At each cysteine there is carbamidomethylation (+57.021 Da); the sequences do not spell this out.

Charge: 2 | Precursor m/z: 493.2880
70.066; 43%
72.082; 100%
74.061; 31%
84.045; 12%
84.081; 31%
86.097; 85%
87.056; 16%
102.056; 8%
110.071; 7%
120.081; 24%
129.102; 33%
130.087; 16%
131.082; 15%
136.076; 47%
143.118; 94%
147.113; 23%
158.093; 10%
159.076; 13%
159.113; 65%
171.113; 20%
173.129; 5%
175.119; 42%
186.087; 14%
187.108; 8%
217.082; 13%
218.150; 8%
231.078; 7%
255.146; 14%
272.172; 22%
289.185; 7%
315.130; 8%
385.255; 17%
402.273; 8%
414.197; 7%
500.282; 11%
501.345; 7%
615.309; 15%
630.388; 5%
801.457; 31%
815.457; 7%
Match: AVNAEVLAAK, 0.99
Calculated mass: 984.5604 Da; Bond coverage: 7 of 9; Protein: Nucleoside transporter 1 (LMXM_36_1940, E9ASW8); Observed mass: 984.561 Da; Stretches of unproven order: A1-V2, N3-A4
Peak identities: immonium V = 72.082, a2 = 143.118, immonium L/I = 86.097, y1-H2O = 129.102, immonium K-NH3 = 84.081, y1 = 147.113, b2 = 171.113, immonium N = 87.056, y1-NH3 = 130.087, internal NA = 186.087, immonium E-H2O = 84.045, internal NA-CO = 158.093, immonium E = 102.056, y4 = 402.273, y2 = 218.150, internal NAE = 315.130, y8 = 815.457, y3 = 289.185, y5 = 501.345, internal VNAE = 414.197, y6 = 630.388

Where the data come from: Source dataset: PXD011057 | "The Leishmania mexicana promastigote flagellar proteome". This one is from Leishmania mexicana MHOM/GT/2001/U1103. Experimental condition: run type: fraction series; time: promastigote stage; material: deflagellated cell bodies; extract: detergent-soluble (1% octylglucoside supernatant); fraction: gel slice 3. Proteins were proteolysed with trypsin. The mass spectrometer was Q Exactive.